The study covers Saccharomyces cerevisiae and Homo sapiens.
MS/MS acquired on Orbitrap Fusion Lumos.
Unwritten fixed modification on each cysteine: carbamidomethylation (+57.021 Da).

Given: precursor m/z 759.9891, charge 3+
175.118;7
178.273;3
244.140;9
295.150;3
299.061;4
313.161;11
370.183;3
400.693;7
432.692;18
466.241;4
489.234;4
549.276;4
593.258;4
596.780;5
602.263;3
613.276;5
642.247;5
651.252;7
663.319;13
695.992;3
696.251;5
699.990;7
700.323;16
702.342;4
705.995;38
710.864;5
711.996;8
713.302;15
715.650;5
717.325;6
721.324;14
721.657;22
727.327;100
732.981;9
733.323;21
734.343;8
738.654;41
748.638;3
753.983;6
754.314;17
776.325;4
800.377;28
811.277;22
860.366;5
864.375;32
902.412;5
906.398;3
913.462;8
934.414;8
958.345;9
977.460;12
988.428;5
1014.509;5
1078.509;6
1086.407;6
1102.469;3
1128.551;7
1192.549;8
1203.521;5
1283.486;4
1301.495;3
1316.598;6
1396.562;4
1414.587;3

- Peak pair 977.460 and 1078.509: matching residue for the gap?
  They sit 101.049 apart, and that matches threonine (T) (residue mass 101.048).

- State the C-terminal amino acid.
  R, arginine.

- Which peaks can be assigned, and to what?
  y1+ +R = 175.12, y3+ +QY = 466.24, y4+ +M[Oxidation] = 613.28, y6+ +HN = 864.38, y6++ = 432.69, y7+ +I = 977.46, y7++ = 489.23, y8+ +T = 1078.51, y9+ +N = 1192.55, y9++ = 596.78, y11++ +FQ = 734.34, y15++ = 934.41, b2+ +RS = 244.14, b6+ = 696.25, b7+ +D = 811.28, b8+ +F = 958.35, b9+ +Q = 1086.41, b11+ +NT = 1301.50, b11++ = 651.25, b12+ +I = 1414.59, b13++ +H = 776.33, y4-CH4SO+ = 549.28, y5-CH4SO+ = 663.32, y6-CH4SO+ = 800.38, y6-CH4SO++ = 400.69, y7-CH4SO+ = 913.46, y8-CH4SO+ = 1014.51, y9-CH4SO+ = 1128.55, y11-CH4SO++ = 702.34, y15-CH4SO++ = 902.41, b3-H3PO4+ = 313.16, b4-H3PO4+ = 370.18, b7-H3PO4+ = 713.30, b8-H3PO4+ = 860.37, b9-H3PO4+ = 988.43, b10-H3PO4+ = 1102.47, b11-H3PO4+ = 1203.52, b11-H2O+ = 1283.49, b11-H3PO4++ = 602.26, b11-H2O++ = 642.25, b12-H3PO4+ = 1316.60, b12-H2O+ = 1396.56, p-CH4SO+++ = 738.65, p-H2O+++ = 753.98, p-NH3+++ = 754.31

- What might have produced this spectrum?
  RSS[Phospho]GPMDFQNTIHNM[Oxidation]QYR
Probability: 85%
Alternative assignments: RS[Phospho]SGPMDFQNTIHNM[Oxidation]QYR (10%)
Same sequence; the site is what is uncertain.

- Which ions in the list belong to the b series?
  b2, b6, b7, b8, b9, b11, b12 and b13.